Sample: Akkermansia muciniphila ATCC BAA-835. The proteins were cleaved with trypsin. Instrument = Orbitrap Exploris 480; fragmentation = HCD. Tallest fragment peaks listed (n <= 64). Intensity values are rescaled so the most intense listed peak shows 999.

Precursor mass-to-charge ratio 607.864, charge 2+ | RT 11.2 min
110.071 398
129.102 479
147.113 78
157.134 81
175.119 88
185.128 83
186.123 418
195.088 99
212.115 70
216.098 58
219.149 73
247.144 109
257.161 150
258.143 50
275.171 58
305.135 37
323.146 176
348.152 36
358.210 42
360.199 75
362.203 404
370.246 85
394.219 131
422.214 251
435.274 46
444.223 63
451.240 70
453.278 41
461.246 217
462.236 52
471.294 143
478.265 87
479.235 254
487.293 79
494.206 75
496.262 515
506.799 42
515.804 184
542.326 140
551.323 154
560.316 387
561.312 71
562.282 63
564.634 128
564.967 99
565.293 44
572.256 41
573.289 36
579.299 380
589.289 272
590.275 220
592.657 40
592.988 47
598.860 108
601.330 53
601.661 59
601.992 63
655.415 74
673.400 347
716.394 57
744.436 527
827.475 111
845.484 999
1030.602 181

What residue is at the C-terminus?
It is arginine (R).

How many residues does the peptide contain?
Residue count: 13.

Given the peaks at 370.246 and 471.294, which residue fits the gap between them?
Spacing 101.048 -> threonine (T), residue mass 101.048.

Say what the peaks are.
ion	m/z
y1	175.119
y4	360.199
y5	461.246
y6	560.316
y7	673.400
y8	744.436
y9	845.484
y10²⁺	487.293
y11	1030.602
y11²⁺	515.804
y12²⁺	551.323
b2	185.128
b4	370.246
b5	471.294
b6	542.326
b7	655.415
y5-NH3	444.223
y9-H2O	827.475
y11-H2O²⁺	506.799
b5-H2O	453.278
a2	157.134
p-H2O²⁺	598.860
int(GK)	186.123
int(AGK)	257.161
int(VTG)	258.143
int(AGKT)	358.210

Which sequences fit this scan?
LAGKTAIVTGAGR
Conf.: very high